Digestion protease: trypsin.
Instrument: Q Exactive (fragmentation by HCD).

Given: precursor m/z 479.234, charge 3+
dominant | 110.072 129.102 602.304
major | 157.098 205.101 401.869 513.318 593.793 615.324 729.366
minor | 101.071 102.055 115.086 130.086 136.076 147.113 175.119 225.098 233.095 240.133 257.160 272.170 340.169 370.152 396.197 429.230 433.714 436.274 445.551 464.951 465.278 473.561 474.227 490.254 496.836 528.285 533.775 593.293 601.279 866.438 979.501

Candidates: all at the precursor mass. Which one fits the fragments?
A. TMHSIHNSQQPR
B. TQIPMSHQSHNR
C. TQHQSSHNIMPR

Answer: A, TMHSIHNSQQPR. b and y ions with a match: 13 for A, 1 for B and 2 for C.

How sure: 99%
Peaks accounted for:
175.119  y1
272.170  y2
528.285  y4
615.324  y5
729.366  y6
866.438  y7
433.714  y7^2
979.501  y8
490.254  y8^2
533.775  y9^2
602.304  y10^2
401.869  y10^3
445.551  y11^3
233.095  b2
370.152  b3
593.293  y10-H2O^2
593.793  y10-NH3^2
205.101  a2
473.561  precursor-NH3^3
225.098  internal HS
101.071  imm(Q)
110.072  imm(H)